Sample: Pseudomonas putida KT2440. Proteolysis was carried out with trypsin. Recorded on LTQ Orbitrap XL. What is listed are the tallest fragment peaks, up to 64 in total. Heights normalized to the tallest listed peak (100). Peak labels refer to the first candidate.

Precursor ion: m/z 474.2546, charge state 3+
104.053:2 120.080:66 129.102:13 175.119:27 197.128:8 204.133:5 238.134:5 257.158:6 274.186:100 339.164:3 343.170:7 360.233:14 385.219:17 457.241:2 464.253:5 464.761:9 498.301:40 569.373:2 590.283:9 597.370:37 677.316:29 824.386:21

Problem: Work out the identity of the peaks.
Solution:
m/z 120.080: b2-NH3^2
m/z 175.119: y1
m/z 238.134: y4^2
m/z 339.164: y6^2
m/z 360.233: y3
m/z 385.219: b3
m/z 498.301: b4
m/z 569.373: a5
m/z 590.283: y5
m/z 597.370: b5
m/z 677.316: y6
m/z 824.386: y7

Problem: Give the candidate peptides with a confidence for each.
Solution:
1. RVEIVFSDDKGR, 99%

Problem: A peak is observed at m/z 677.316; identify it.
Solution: m/z 677.316 = y6; the last 6 residues (SDDKGR), charge 1+.

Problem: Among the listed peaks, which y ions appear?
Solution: y1, y3, y4, y5, y6 and y7.